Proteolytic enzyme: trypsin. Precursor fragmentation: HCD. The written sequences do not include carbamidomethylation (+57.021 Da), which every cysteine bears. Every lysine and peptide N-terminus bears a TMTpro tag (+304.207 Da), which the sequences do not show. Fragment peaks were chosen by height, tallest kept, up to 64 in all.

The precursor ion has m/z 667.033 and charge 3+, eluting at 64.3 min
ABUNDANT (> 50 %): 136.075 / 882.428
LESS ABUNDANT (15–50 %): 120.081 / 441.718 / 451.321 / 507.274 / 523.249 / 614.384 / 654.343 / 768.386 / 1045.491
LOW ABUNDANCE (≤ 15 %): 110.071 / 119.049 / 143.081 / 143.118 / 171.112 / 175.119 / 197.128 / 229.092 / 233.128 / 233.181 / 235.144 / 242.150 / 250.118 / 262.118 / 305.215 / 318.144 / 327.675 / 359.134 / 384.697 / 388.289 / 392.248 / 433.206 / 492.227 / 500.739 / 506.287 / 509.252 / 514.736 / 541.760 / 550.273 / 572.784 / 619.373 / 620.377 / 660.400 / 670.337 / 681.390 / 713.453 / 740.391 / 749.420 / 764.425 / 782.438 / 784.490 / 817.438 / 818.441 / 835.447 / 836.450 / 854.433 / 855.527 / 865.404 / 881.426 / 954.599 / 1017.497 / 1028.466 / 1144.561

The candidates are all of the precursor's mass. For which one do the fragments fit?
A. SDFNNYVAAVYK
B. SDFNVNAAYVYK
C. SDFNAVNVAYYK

Answer: A

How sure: 99%
Fragment ions:
ion	m/z
y1+	451.321
y2+	614.384
y3+	713.453
y4+	784.490
y5+	855.527
y6+	954.599
b1+	392.248
b2+	507.274
b3+	654.343
b4+	768.386
b5+	882.428
b6+	1045.491
b7+	1144.561
b5-NH3+	865.404
b6-NH3+	1028.466
a4+	740.391
a5+	854.433
a6+	1017.497
internal AA	143.081
internal VA-CO	143.118
internal VA	171.112
internal NN	229.092
internal VAA	242.150
internal FN	262.118
imm. F	120.081
imm. Y	136.075
tag ion	305.215